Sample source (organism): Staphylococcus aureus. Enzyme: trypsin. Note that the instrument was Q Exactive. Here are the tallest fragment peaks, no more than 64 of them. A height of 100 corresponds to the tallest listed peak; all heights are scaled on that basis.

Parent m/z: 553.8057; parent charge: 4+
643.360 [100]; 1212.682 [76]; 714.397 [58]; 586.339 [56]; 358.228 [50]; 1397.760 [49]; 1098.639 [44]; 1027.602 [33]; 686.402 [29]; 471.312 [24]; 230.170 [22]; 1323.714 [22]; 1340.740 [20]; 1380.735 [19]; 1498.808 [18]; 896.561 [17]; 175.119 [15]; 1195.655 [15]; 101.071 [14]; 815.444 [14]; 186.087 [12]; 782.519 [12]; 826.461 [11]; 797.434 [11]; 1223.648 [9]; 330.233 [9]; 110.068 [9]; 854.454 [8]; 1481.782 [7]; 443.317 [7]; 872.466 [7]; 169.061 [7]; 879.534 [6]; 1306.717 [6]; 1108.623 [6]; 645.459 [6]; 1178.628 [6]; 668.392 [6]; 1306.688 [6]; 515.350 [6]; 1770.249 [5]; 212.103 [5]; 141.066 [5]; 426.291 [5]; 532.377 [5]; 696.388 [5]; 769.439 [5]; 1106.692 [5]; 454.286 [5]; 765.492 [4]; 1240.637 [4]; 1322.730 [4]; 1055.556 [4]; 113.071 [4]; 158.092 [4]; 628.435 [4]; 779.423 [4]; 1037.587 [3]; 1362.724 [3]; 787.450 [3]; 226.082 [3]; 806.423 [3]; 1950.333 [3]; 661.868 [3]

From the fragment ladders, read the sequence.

For the precursor at m/z 553.8057 in charge state 4+, the neutral mass is 2211.194 Da.

y fragments, read from the C-terminus, starting with one water and one proton (19.018):
y1 175.119: +156.101 = R
y2 532.377: +357.258 = K(+229.16)
y3 645.459: +113.082 = L/I
y4 782.519: +137.060 = H
y5 896.561: +114.042 = N
y6 1027.602: +131.041 = M
y7 1098.639: +71.037 = A
y8 1212.682: +114.043 = N
y9 1340.740: +128.058 = Q
y10 1397.760: +57.020 = G
y11 1498.808: +101.048 = T
How far from the last y ion to MH+? 713.39 = an open gap

b fragments, read from the N-terminus, starting with one proton (1.007):
b1 358.228: +357.221 = Q with the terminal +229.16
b2 471.312: +113.084 = L/I
b3 586.339: +115.027 = D
b4 643.360: +57.021 = G
b5 714.397: +71.037 = A
b6 815.444: +101.047 = T
b7 872.466: +57.022 = G

(tmt)-QIDGATGQNAMNHIK(tmt)R matches; calculated mass 2211.195 Da. The mass differences alone cannot distinguish L from I.

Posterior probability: 0.99
Peak labels: 101.071 is Q immonium; 158.092 is y1-17; 175.119 is y1; 186.087 is internal GQ; 230.170 is whole tag; 330.233 is a1; 358.228 is b1; 443.317 is a2; 454.286 is b2-17; 471.312 is b2; 515.350 is y2-17; 532.377 is y2; 586.339 is b3; 628.435 is y3-17; 643.360 is b4; 645.459 is y3; 686.402 is a5; 696.388 is b5-18; 714.397 is b5; 765.492 is y4-17; 782.519 is y4; 787.450 is a6; 797.434 is b6-18; 815.444 is b6; 854.454 is b7-18; 872.466 is b7; 879.534 is y5-17; 896.561 is y5; 1027.602 is y6; 1098.639 is y7; 1195.655 is y8-17; 1212.682 is y8; 1323.714 is y9-17; 1340.740 is y9; 1380.735 is y10-17; 1397.760 is y10; 1481.782 is y11-17; 1498.808 is y11